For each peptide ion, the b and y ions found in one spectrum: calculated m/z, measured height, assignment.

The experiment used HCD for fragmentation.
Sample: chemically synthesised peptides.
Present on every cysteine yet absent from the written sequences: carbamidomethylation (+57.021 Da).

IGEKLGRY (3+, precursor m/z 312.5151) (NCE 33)
508.288 (100) "y4"
395.204 (65) "y3"
636.383 (28) "y5"
318.695 (10) "y5²⁺"
411.727 (5) "y7²⁺"
428.250 (5) "b4"
171.113 (3) "b2"
182.081 (3) "y1"
338.182 (3) "y2"

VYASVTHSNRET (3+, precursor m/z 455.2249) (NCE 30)
551.268 (100) "y10²⁺"
632.799 (54) "y11²⁺"
515.749 (41) "y9²⁺"
606.284 (40) "y5"
743.343 (38) "y6"
844.391 (38) "y7"
422.699 (35) "y7²⁺"
372.175 (30) "y6²⁺"
263.139 (18) "b2"
472.233 (14) "y8²⁺"
120.066 (12) "y1"
519.252 (8) "y4"
1030.491 (8) "y9"
943.459 (6) "y8"
405.209 (2) "y3"

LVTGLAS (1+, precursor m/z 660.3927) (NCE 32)
213.160 (100) "b2"
371.229 (88) "b4"
484.313 (53) "b5"
177.087 (41) "y2"
448.240 (32) "y5"
555.350 (26) "b6"
314.207 (24) "b3"
290.171 (12) "y3"
347.193 (9) "y4"

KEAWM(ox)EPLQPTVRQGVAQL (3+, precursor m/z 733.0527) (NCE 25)
1068.616 (100) "y10"
969.499 (72) "b17²⁺"
791.339 (56) "b6"
534.812 (50) "y10²⁺"
933.980 (48) "b16²⁺"
1033.528 (42) "b18²⁺"
444.700 (40) "b7²⁺"
565.271 (38) "b9²⁺"
1001.476 (36) "b8"
1129.535 (32) "b9"
132.102 (22) "y1"
970.507 (20) "y17²⁺"
260.160 (18) "y2"
501.242 (14) "b8²⁺"
331.198 (12) "y3"
662.297 (12) "b5"
771.447 (12) "y7"
884.446 (12) "b15²⁺"
396.173 (10) "b6²⁺"
1035.028 (10) "y18²⁺"
329.182 (8) "b3"
515.261 (8) "b4"
791.906 (8) "b13²⁺"
870.516 (8) "y8"
855.935 (6) "b14²⁺"

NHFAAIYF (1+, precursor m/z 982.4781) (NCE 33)
252.109 (100) "b2"
541.252 (85) "b5"
399.178 (73) "b3"
470.215 (59) "b4"
654.336 (30) "b6"
817.399 (6) "b7"

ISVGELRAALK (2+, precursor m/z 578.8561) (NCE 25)
522.314 (100) "y10²⁺"
478.798 (94) "y9²⁺"
857.520 (56) "y8"
147.113 (50) "y1"
1010.599 (50) "b10"
201.123 (38) "b2"
956.589 (30) "y9"
897.515 (29) "b9"
260.197 (23) "y2"
671.456 (19) "y6"
1043.621 (19) "y10"
429.264 (11) "y8²⁺"
558.372 (10) "y5"
449.261 (8) "b9²⁺"
800.499 (7) "y7"
402.271 (6) "y4"
486.256 (5) "b5"
755.441 (5) "b7"
331.234 (4) "y3"
357.213 (4) "b4"
505.803 (4) "b10²⁺"
826.478 (4) "b8"
300.192 (3) "b3"
413.743 (1) "b8²⁺"

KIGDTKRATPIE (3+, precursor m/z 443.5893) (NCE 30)
148.060 (100) "y1"
591.354 (53) "b11²⁺"
414.235 (31) "b4"
534.812 (31) "b10²⁺"
486.285 (30) "b9²⁺"
458.267 (7) "y8²⁺"
600.833 (6) "y11²⁺"
242.186 (5) "b2"
261.145 (5) "y2"
358.197 (5) "y3"
544.291 (5) "y10²⁺"
435.761 (3) "b8²⁺"
971.563 (3) "b9"
686.383 (2) "y6"

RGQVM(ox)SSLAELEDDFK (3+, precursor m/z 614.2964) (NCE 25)
966.441 (100) "y8"
766.362 (78) "y6"
895.404 (74) "y7"
653.278 (69) "y5"
294.650 (63) "b5²⁺"
762.356 (60) "b7"
875.440 (54) "b8"
441.257 (36) "b4"
473.742 (35) "b9²⁺"
524.235 (28) "y4"
588.292 (27) "b5"
1079.526 (24) "y9"
946.477 (23) "b9"
1075.520 (23) "b10"
294.181 (22) "y2"
438.224 (19) "b8²⁺"
538.264 (19) "b10²⁺"
381.682 (17) "b7²⁺"
675.324 (15) "b6"
338.166 (12) "b6²⁺"
409.208 (12) "y3"
483.724 (12) "y8²⁺"
147.113 (10) "y1"
383.685 (10) "y6²⁺"
342.188 (8) "b3"
540.266 (6) "y9²⁺"
1253.590 (6) "y11"
594.806 (4) "b11²⁺"
448.206 (3) "y7²⁺"
1166.558 (3) "y10"
221.132 (2) "b4²⁺"
327.142 (1) "y5²⁺"
659.327 (1) "b12²⁺"

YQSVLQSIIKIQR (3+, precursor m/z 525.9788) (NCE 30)
642.904 (100) "y11²⁺"
549.853 (29) "y9²⁺"
292.129 (23) "b2"
857.557 (23) "y7"
657.441 (17) "y5"
544.357 (13) "y4"
985.615 (12) "y8"
599.388 (11) "y10²⁺"
493.311 (10) "y8²⁺"
706.933 (10) "y12²⁺"
416.262 (7) "y3"
770.525 (7) "y6"
1098.699 (6) "y9"
429.282 (5) "y7²⁺"
175.119 (4) "y1"
303.178 (4) "y2"
379.161 (3) "b3"
329.224 (2) "y5²⁺"
272.682 (1) "y4²⁺"
385.766 (1) "y6²⁺"

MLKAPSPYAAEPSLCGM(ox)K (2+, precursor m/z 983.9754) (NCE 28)
444.264 (100) "b4"
1523.687 (42) "y14"
808.369 (35) "y7"
861.913 (26) "y16²⁺"
373.227 (22) "b3"
1159.582 (16) "b11"
1339.602 (14) "y12"
797.866 (13) "y15²⁺"
762.347 (12) "y14²⁺"
937.412 (9) "y8"
1008.449 (9) "y9"
1079.486 (8) "y10"
1594.724 (8) "y15"
245.132 (7) "b2"
628.349 (7) "b6"
511.200 (6) "y4"
1030.539 (6) "b10"
351.170 (5) "y3"
670.305 (4) "y12²⁺"
888.465 (4) "b8"
918.455 (4) "y17²⁺"
1426.634 (4) "y13"
541.317 (2) "b5"
910.923 (2) "b17²⁺"
959.502 (2) "b9"

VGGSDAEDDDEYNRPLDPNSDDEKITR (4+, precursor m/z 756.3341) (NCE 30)
587.789 (100) "y10²⁺"
803.026 (35) "y20³⁺"
846.041 (29) "y21³⁺"
1174.570 (29) "y10"
157.097 (27) "b2"
869.720 (24) "y22³⁺"
966.974 (22) "y16²⁺"
1204.036 (22) "y20²⁺"
750.370 (18) "y13²⁺"
645.302 (16) "y11²⁺"
885.442 (16) "y15²⁺"
963.474 (16) "y8"
214.119 (14) "b3"
761.415 (14) "y6"
908.062 (14) "y23³⁺"
1089.009 (14) "y18²⁺"
1146.522 (14) "y19²⁺"
1268.557 (14) "y21²⁺"
416.178 (12) "b5"
975.087 (12) "y26³⁺"
1031.495 (12) "y17²⁺"
389.251 (10) "y3"
828.421 (10) "y14²⁺"
876.442 (10) "y7"
175.119 (8) "y1"
381.211 (8) "y6²⁺"
517.346 (8) "y4"
646.388 (8) "y5"
764.684 (8) "y19³⁺"
276.167 (6) "y2"
301.151 (6) "b4"
323.698 (6) "y5²⁺"
482.241 (6) "y8²⁺"
687.999 (6) "y17³⁺"
726.342 (6) "y18³⁺"
956.080 (6) "y25³⁺"
1077.517 (6) "y9"
487.215 (4) "b6"
539.262 (4) "y9²⁺"
644.985 (4) "y16³⁺"
924.880 (4) "b17²⁺"
937.073 (4) "y24³⁺"
1304.076 (4) "y22²⁺"

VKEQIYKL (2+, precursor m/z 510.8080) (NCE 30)
793.445 (100) "y6"
461.274 (95) "y7²⁺"
260.197 (45) "y2"
761.419 (44) "b6"
228.171 (34) "b2"
423.260 (28) "y3"
598.356 (24) "b5"
921.540 (20) "y7"
357.213 (17) "b3"
664.403 (16) "y5"
132.102 (14) "y1"
536.344 (11) "y4"
889.514 (10) "b7"
485.272 (9) "b4"
445.261 (7) "b7²⁺"
243.140 (3) "b4²⁺"
381.213 (3) "b6²⁺"

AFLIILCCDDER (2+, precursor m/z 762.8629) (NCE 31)
1080.445 (100) "y8"
967.361 (95) "y7"
332.197 (87) "b3"
854.277 (74) "y6"
219.113 (67) "b2"
445.281 (41) "b4"
1193.529 (36) "y9"
175.119 (22) "y1"
694.246 (18) "y5"
304.162 (12) "y2"
558.365 (11) "b5"
1306.613 (11) "y10"
419.188 (6) "y3"
540.726 (4) "y8²⁺"